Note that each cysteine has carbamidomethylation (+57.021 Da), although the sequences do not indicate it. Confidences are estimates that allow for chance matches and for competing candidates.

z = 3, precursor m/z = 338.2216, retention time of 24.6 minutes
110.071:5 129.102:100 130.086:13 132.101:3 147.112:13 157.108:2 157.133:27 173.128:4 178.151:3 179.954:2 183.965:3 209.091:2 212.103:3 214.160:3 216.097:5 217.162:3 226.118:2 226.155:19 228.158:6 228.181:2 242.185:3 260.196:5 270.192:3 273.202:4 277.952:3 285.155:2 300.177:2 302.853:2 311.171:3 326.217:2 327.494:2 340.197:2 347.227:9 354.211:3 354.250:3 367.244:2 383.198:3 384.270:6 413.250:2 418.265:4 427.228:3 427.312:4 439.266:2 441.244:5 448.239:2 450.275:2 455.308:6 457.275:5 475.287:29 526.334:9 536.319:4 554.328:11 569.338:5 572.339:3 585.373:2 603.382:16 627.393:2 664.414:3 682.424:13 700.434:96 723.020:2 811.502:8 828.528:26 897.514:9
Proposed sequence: ALKPKGASLK
Confidence: high
Mods: none; Molecular formula: C46H85N13O12; Theoretical neutral mass: 1011.6441 Da; Precursor mass error: -1.1 ppm; Matched intensity: 75%; Cleavages seen: 8 of 9; From protein: Large ribosomal subunit protein mL52 (MRPL52, Q86TS9); Location: 108-117; Neutral mass: 1011.643 Da; Order taken from the database: A1-L2
Assigned peaks:
110.071 5 ?
129.102 100 y1-H2O
130.086 13 y1-NH3
132.101 3 ?
147.112 13 y1
157.108 2 ?
157.133 27 a2
173.128 4 ?
178.151 3 ?
179.954 2 ?
183.965 3 ?
209.091 2 ?
212.103 3 ?
214.160 3 ?
216.097 5 int(GAS)
217.162 3 ?
226.118 2 ?
226.155 19 int(KP)
228.158 6 ?
228.181 2 ?
242.185 3 y2-H2O
260.196 5 y2
270.192 3 ?
273.202 4 ?
277.952 3 ?
285.155 2 ?
300.177 2 ?
302.853 2 ?
311.171 3 ?
326.217 2 ?
327.494 2 ?
340.197 2 ?
347.227 9 y3
354.211 3 int(PKGA)
354.250 3 int(KPK)
367.244 2 ?
383.198 3 ?
384.270 6 ?
413.250 2 ?
418.265 4 y4
427.228 3 ?
427.312 4 ?
439.266 2 ?
441.244 5 int(PKGAS)
448.239 2 ?
450.275 2 ?
455.308 6 ?
457.275 5 y5-H2O
475.287 29 y5
526.334 9 ?
536.319 4 ?
554.328 11 int(PKGASL)
569.338 5 ?
572.339 3 ?
585.373 2 y6-H2O
603.382 16 y6
627.393 2 ?
664.414 3 ?
682.424 13 y7-H2O
700.434 96 y7
723.020 2 ?
811.502 8 y8-NH3
828.528 26 y8
897.514 9 ?

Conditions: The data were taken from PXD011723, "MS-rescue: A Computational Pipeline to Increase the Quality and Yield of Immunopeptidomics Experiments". The sample was prepared from Homo sapiens. Keep in mind that nobody digested this sample with a protease before measuring it. Acquired on Orbitrap Fusion Lumos.